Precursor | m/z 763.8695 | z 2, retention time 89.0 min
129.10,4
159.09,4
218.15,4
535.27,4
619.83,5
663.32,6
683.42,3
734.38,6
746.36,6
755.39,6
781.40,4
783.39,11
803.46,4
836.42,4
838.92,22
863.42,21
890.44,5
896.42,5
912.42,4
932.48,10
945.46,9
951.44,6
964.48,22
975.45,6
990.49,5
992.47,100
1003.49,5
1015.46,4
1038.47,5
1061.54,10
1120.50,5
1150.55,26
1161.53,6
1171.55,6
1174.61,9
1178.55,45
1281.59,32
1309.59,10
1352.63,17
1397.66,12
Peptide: RIEATYEEWMAK
Probability: 90%
Mods: none
Elemental formula: C68H103N17O21S
Calculated mass: 1525.7235 Da
Mass error: +0.6 ppm
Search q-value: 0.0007
Source protein: p97 protein (BN1205_055600, B9QIN9)
Location: 239-250
Protein's organism: Toxoplasma gondii
Observed mass: 1525.724 Da
Stretches of unproven order: R1-Y6, A11-K12
Marked peaks: 129.10 (y1-H2O+) | 159.09 (imm(W)) | 218.15 (y2+) | 535.27 (y4+) | 734.38 (b6+) | 863.42 (b7+) | 964.48 (a8+) | 975.45 (b8-NH3+) | 992.47 (b8+) | 1150.55 (a9+) | 1161.53 (b9-NH3+) | 1178.55 (b9+) | 1281.59 (a10+) | 1309.59 (b10+) | 1352.63 (y11-H2O+)

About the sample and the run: Organisms in this study: Homo sapiens and Toxoplasma gondii RH. The sample: strain: RH AP2XII-1 mAID / AP2XI-2 mAID; material: infected human foreskin fibroblast cells; genotype: AP2XII-1 and AP2XI-2 conditional double knockdown (auxin-inducible degron); treatment: indole-3-acetic acid (AP2 depletion); time: 48 h; medium: DMEM with 10% fetal bovine serum. The sample was digested using trypsin. MS used: Q Exactive HF.